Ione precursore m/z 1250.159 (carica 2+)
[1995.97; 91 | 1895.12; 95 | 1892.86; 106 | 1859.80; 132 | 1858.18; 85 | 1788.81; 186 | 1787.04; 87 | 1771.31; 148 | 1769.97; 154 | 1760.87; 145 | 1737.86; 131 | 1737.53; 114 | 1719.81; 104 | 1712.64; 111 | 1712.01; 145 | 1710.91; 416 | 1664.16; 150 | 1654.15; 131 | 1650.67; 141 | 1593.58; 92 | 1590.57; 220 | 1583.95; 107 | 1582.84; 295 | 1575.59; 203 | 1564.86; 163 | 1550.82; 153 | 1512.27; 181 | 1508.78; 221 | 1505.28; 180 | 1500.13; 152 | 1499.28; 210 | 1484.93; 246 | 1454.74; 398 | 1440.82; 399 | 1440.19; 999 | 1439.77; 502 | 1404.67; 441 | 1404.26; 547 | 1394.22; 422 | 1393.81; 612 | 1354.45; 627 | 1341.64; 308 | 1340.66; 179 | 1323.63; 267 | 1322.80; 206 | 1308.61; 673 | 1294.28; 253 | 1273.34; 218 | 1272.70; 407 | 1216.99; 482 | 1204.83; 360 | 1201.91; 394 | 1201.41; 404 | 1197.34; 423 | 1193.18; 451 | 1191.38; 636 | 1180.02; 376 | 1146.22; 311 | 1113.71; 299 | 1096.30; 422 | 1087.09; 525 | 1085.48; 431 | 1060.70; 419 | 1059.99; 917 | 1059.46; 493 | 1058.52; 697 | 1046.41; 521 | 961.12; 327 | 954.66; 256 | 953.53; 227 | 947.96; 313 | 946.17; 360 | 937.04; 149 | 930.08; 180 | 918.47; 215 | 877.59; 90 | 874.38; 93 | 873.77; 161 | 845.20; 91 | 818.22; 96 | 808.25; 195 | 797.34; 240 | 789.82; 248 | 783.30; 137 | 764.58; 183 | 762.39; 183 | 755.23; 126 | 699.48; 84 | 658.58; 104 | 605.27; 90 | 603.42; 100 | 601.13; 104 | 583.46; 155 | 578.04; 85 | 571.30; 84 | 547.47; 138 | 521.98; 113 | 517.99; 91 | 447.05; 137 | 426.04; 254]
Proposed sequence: AGEALYALGAYFATTTTPVTPAK(cam)K (35%)
Neutral mass: 2498.303 Da
Peak assignments: y5 601.13 | b6 605.27 | y7 797.34 | y18(2+) 947.96 | y11 1201.41 | y12 1272.70 | y14-H2O 1564.86 | y14 1582.84 | y14 M+1 1583.95 | y16 1710.91 | y16 M+1 1712.01 | y18 1895.12

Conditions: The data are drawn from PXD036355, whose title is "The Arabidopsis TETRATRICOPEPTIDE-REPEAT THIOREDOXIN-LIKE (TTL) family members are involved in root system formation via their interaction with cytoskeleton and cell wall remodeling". organism=Arabidopsis thaliana. Conditions of this sample: material: seedlings (2-week-old); extract: anti-GFP immunoprecipitate. Proteolysis was carried out with trypsin. Instrument for these spectra: Orbitrap Fusion. Fragment masses are of low resolution, good to about 0.5 m/z.